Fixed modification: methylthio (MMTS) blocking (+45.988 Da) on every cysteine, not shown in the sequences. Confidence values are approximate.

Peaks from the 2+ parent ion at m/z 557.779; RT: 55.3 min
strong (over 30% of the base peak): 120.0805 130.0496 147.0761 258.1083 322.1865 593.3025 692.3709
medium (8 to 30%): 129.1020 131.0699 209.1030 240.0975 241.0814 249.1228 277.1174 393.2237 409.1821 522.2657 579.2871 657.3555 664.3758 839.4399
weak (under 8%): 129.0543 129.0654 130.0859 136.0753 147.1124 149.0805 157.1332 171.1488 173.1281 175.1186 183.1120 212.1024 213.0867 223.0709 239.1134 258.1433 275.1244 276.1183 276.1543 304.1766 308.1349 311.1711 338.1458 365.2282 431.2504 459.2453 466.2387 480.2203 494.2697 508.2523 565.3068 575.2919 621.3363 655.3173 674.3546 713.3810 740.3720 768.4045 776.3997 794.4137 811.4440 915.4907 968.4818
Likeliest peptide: LAHAEAVFEQ - 0.99
PTMs: none | Molecular formula: C50H75N13O16 | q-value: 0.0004 | From protein: Uncharacterized protein (AXG93_537s1040, A0A176WE81) | Protein's organism: Marchantia polymorpha | Neutral mass: 1113.543 Da
What each peak is: 120.0805 is immonium F; 129.0654 is y1-H2O; 130.0496 is y1-NH3; 147.0761 is y1; 157.1332 is a2; 209.1030 is int(AH); 249.1228 is int(FE-CO); 258.1083 is y2-H2O; 276.1183 is y2; 277.1174 is int(FE); 304.1766 is b3-H2O; 322.1865 is b3; 338.1458 is int(HAE); 365.2282 is a4; 393.2237 is b4; 409.1821 is int(AHAE); 494.2697 is a5; 522.2657 is b5; 565.3068 is a6; 575.2919 is b6-H2O; 593.3025 is b6; 664.3758 is a7; 674.3546 is b7-H2O; 692.3709 is b7; 811.4440 is a8; 839.4399 is b8; 968.4818 is b9

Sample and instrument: Source organism: Marchantia polymorpha. Digested with trypsin. Recorded with HCD fragmentation (instrument: Orbitrap Exploris 480).